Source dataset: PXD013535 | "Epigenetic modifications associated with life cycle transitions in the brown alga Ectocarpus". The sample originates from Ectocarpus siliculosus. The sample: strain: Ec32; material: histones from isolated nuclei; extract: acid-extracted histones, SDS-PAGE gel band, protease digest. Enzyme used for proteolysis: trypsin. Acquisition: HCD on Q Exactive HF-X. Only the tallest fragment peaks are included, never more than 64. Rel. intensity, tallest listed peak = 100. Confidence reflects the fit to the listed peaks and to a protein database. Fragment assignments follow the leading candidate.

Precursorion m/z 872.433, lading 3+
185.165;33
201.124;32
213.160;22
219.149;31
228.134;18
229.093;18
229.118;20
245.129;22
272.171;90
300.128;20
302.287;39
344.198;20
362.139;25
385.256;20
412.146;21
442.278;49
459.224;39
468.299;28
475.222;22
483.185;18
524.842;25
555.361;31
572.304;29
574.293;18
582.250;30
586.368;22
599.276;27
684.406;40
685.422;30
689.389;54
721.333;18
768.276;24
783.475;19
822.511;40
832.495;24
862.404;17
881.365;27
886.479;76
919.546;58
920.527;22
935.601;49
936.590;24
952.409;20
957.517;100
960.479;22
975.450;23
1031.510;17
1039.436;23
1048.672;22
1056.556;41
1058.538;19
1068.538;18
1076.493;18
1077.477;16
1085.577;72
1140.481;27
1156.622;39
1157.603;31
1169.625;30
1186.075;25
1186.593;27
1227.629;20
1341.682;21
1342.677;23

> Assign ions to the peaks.
957.517 (y9) | 272.171 (y2) | 886.479 (y8) | 1085.577 (y10) | 442.278 (y4) | 684.406 (y6) | 1156.622 (y11) | 555.361 (y5) | 582.250 (b7-NH3) | 599.276 (b7) | 1342.677 (y13 M+1) | 1341.682 (y13) | 412.146 (b5-NH3) | 385.256 (y3) | 300.128 (b4) | 783.475 (y7) | 1058.538 (y20++) | 483.185 (b6-NH3) | 1068.538 (y10-NH3) | 229.093 (b3)

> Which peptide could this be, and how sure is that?
GGNAEAVDYQGVLNAAQACVELGIPR (prob. 0.99)

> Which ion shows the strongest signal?
It is y9 at m/z 957.517: the last 9 residues (ACVELGIPR), charge 1+.

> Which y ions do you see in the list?
y2, y3, y4, y5, y6, y7, y8, y9, y10, y11, y13 and y20.

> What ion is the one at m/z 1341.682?
m/z 1341.682: y13, the last 13 residues (NAAQACVELGIPR), charge 1+.